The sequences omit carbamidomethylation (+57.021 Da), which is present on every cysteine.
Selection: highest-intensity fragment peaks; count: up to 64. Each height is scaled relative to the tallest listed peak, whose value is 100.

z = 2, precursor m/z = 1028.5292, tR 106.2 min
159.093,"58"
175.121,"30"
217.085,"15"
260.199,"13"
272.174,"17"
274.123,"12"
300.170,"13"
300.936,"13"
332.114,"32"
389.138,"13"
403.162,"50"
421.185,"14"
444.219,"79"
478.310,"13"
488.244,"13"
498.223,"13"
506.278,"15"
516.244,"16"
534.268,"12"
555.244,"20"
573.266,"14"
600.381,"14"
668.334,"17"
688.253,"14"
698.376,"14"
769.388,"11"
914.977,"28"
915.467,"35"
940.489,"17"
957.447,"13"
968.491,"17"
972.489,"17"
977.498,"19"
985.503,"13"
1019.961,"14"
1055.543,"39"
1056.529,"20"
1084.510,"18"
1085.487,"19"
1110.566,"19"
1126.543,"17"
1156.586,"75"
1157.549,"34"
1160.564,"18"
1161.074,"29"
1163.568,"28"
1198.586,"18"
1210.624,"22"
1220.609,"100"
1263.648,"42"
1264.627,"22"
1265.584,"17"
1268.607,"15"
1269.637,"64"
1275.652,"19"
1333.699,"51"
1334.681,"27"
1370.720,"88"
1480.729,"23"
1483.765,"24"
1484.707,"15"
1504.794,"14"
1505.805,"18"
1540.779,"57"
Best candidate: SEDALGLTITDNGAGYAFIK, probability 0.99
Chemical formula: C91H142N22O32
Precursor error: +13.5 ppm
Cleavages seen: 12 of 19
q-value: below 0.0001
Protein match: PDZ domain-containing protein GIPC1 (GIPC1, O14908)
Species: Homo sapiens
Neutral mass: 2055.044 Da
Order not fixed by the main ion series: S1-E2, A4-L5, N12-A14, G15-Y16, A17-F18, I19-K20
What each peak is:
m/z 260.199: y2
m/z 478.310: y4
m/z 698.376: y6
m/z 940.489: y9
m/z 1055.543: y10
m/z 1156.586: y11
m/z 1269.637: y12
m/z 1370.720: y13
m/z 1483.765: y14
m/z 1540.779: y15
m/z 217.085: b2
m/z 332.114: b3
m/z 516.244: b5
m/z 573.266: b6
m/z 498.223: b5-H2O
m/z 555.244: b6-H2O
m/z 668.334: b7-H2O
m/z 769.388: b8-H2O

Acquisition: The sample was prepared from Homo sapiens. Sample details: strain: HK-2; material: cells. Protein cleavage by trypsin. The measurements used Q Exactive as the mass spectrometer and HCD for fragmentation.